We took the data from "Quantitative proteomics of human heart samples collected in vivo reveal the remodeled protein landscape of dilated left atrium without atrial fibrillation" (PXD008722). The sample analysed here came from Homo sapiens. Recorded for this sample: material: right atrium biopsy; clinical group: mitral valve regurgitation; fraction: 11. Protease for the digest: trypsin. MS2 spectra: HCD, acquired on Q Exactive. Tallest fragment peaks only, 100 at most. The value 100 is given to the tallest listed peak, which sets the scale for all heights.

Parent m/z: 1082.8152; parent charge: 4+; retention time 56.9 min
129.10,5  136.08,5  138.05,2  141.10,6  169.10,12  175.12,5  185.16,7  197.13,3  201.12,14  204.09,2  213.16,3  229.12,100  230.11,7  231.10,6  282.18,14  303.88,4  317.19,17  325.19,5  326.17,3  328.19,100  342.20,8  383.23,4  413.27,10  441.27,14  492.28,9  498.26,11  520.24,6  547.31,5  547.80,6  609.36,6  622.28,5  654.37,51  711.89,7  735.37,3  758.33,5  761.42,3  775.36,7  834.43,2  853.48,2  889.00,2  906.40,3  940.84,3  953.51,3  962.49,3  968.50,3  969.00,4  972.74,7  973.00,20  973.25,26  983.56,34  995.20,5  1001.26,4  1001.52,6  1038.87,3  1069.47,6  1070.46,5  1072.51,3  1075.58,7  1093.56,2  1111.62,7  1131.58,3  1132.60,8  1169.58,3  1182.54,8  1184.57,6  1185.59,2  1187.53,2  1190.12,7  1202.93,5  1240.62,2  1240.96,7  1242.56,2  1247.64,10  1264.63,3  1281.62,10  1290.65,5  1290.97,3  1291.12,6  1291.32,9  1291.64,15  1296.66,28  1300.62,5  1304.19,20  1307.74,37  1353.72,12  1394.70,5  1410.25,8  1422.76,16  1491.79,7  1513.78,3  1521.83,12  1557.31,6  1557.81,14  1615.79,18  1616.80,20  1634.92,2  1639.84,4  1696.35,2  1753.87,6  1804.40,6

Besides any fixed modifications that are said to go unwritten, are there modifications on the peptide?
No modifications to list.

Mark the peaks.
175.12 y1 +R; 317.19 y3 +AA; 983.56 y9; 492.28 y9(2+); 1111.62 y10 +Q; 1307.74 y12 +PV; 654.37 y12(2+); 1422.76 y13 +D; 711.89 y13(2+); 1521.83 y14 +V; 761.42 y14(2+); 1634.92 y15 +I; 853.48 y16(2+) +A; 889.00 y17(2+) +A; 1190.12 y22(2+); 1247.64 y23(2+) +D; 1304.19 y24(2+) +I; 1353.72 y25(2+) +V; 1410.25 y26(2+) +L; 1491.79 y27(2+) +Y; 1557.31 y28(2+) +M; 1202.93 y32(3+); 1240.62 y33(3+) +L; 1296.66 y35(3+) +PA; 229.12 b2 +VE; 328.19 b3 +V; 441.27 b4 +L; 609.36 b6 +PA; 547.31 y10-H2O(2+); 547.80 y10-NH3(2+); 201.12 a2; 413.27 a4; 141.10 int. PA-CO; 169.10 int. PA; 185.16 int. VL-CO; 197.13 int. PV; 213.16 int. VL; 231.10 int. ET; 282.18 int. LPA; 325.19 int. PVQ; 342.20 int. EVL; 383.23 int. PALT; 498.26 int. PALTD; 136.08 Y immonium; 1240.96 y33(3+) 13C; 1557.81 y28(2+) 13C

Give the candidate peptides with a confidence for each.
VEVLPALTDNYMYLVIDDETKEAAIVDPVQPQKVVDAAR
Chance of being right: 99%

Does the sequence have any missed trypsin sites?
2: after K21 and K33.